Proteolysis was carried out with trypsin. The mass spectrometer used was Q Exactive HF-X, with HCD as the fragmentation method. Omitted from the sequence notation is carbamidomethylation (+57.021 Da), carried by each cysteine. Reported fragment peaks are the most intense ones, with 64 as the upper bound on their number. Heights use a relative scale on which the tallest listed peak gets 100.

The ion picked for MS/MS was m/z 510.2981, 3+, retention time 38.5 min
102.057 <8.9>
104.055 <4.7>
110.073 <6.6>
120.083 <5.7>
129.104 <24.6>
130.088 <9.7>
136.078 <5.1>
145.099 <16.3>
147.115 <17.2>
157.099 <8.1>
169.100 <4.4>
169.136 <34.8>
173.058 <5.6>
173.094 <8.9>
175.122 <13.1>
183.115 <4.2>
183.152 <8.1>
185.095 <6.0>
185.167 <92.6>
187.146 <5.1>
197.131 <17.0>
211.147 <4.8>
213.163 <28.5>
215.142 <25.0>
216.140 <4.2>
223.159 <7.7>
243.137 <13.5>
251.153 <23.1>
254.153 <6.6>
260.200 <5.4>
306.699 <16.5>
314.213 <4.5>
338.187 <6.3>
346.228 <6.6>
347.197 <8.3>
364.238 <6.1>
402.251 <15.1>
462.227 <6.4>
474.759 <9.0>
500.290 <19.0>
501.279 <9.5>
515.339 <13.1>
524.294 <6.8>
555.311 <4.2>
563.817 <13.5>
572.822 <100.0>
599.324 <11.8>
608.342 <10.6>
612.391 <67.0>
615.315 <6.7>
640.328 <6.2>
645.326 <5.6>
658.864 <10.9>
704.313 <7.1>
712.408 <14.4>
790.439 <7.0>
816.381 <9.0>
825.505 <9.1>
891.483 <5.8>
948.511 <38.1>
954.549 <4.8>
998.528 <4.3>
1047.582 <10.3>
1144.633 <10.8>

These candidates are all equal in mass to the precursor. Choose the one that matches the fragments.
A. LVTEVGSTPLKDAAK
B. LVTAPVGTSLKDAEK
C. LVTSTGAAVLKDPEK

It is B, LVTAPVGTSLKDAEK. Matching the b and y ions to the spectrum gives 6 for A, 15 for B and 5 for C.

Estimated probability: 0.99
Labelled peaks: 147.115 y1, 347.197 y3, 462.227 y4, 790.439 y7, 891.483 y8, 948.511 y9, 474.759 y9 2+, 1047.582 y10, 524.294 y10 2+, 1144.633 y11, 572.822 y11 2+, 608.342 y12 2+, 658.864 y13 2+, 213.163 b2, 314.213 b3, 129.104 y1-H2O, 130.088 y1-NH3, 563.817 y11-H2O 2+, 185.167 a2, 145.099 int TA-CO, 157.099 int VG, 169.100 int AP, 169.136 int PV-CO, 173.094 int TA, 197.131 int PV, 254.153 int PVG, 102.057 immonium E
Likely co-fragmented peptide: LEDSKENVPLINR, charge 3, m/z 509.62; its peaks: 175.122 y1, 243.137 b2, 402.251 y3, 515.339 y4, 612.391 y5, 816.381 b7, 825.505 y7, 954.549 y8